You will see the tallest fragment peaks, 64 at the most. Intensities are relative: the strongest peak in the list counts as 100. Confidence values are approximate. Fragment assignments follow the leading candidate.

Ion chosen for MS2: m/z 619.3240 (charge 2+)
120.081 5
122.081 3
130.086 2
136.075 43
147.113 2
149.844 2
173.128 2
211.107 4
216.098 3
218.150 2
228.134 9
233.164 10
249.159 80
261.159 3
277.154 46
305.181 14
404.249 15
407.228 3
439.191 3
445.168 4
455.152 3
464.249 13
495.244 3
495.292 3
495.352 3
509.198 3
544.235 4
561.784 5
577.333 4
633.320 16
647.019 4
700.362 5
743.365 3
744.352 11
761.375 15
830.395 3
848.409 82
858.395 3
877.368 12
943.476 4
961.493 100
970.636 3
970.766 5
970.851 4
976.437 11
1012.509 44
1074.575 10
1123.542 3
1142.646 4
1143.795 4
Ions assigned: 130.09 = y1-NH3 | 136.08 = imm. Y | 147.11 = y1 | 216.10 = int(SQ) | 218.15 = y2 | 249.16 = a2 | 277.15 = b2 | 305.18 = y3 | 404.25 = y4 | 445.17 = int(SQND) | 633.32 = y6 | 743.37 = y7-H2O | 744.35 = y7-NH3 | 761.38 = y7 | 830.40 = y8-H2O | 848.41 = y8 | 943.48 = y9-H2O | 961.49 = y9 | 1074.58 = y10
Putative IDs:
#1 YLLSQNDVSAK 99%
Modifications: none | Chemical formula: C54H88N14O19 | Precursor error: -1.3 ppm | Share of listed intensity explained: 71% | Backbone bonds with an ion: 9 of 10 | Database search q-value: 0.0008 | Protein's organism: Spironucleus salmonicida | Precursor neutral mass: 1236.633 Da

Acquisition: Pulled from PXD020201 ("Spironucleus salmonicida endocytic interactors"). The material is from Spironucleus salmonicida. Sample details: extract: native anti-HA co-immunoprecipitation eluate. The peptides result from digestion with trypsin. Instrument of acquisition: Orbitrap Fusion Lumos.